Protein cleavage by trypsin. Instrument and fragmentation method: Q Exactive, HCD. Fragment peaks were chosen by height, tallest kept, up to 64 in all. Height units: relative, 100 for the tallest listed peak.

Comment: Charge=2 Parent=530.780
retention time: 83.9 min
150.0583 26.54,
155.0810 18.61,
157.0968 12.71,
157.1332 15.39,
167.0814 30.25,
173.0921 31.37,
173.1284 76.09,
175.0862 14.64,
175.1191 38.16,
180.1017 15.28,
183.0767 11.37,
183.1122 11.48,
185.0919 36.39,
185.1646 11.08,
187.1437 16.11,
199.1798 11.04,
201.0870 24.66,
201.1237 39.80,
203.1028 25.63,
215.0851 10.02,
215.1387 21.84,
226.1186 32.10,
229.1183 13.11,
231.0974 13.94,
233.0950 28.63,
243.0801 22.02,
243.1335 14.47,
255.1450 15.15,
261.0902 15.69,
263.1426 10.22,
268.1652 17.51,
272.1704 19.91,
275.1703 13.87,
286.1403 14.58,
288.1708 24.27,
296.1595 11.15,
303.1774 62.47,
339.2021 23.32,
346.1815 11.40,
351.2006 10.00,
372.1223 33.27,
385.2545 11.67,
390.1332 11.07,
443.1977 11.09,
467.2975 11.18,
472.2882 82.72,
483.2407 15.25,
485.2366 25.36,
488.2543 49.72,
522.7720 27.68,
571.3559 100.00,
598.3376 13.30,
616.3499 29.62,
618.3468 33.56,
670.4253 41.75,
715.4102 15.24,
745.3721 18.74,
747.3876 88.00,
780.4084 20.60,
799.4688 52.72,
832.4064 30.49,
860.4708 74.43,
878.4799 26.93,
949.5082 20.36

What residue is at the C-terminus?
M = methionine.

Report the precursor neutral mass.
1059.545 Da, which is the difference m/z − 1.00728 multiplied by 2.

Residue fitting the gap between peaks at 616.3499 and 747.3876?
The difference is 131.0377, which corresponds to methionine (M), residue mass 131.0405.

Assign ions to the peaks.
y1 +M 150.0583 | y2 +L 263.1426 | y4 +PQ 488.2543 | y5 +K 616.3499 | y6 +M 747.3876 | y7 +I 860.4708 | b2 +EA 201.0870 | b2-H2O 183.0767 | b3-H2O 296.1595 | b7-H2O 780.4084 | a2 173.0921 | internal-PQL 339.2021 | internal-KPQL 467.2975

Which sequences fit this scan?
EAIMKPQLM (99%)

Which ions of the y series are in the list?
y1, y2, y4, y5, y6 and y7.

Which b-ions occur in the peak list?
b2.